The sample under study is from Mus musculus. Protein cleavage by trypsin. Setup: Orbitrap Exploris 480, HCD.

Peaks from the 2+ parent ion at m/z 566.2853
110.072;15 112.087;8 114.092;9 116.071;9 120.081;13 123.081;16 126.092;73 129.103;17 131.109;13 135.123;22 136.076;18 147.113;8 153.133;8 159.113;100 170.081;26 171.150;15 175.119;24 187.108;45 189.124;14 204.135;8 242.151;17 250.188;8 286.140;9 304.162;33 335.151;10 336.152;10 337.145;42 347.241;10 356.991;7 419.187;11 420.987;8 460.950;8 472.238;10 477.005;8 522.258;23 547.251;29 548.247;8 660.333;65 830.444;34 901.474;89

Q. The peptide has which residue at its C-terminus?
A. Arginine, R.

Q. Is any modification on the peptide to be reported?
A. Yes, list malonylation on K4.

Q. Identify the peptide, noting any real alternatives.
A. SVAK(+86.00)LQDER (0.99)

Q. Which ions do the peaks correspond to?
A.
159.113 → a2
660.333 → y5
187.108 → b2
304.162 → y2
547.251 → y4
175.119 → y1
419.187 → y3
472.238 → b4
112.087 → imm. R-NH3

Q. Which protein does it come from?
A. Proteasome subunit alpha type-8 (Psma8, Q9CWH6), residues 51 to 59; number of other genes with the same peptide: 1.

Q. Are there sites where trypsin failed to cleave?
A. No missed cleavages.

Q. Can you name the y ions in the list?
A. y1, y2, y3, y4 and y5.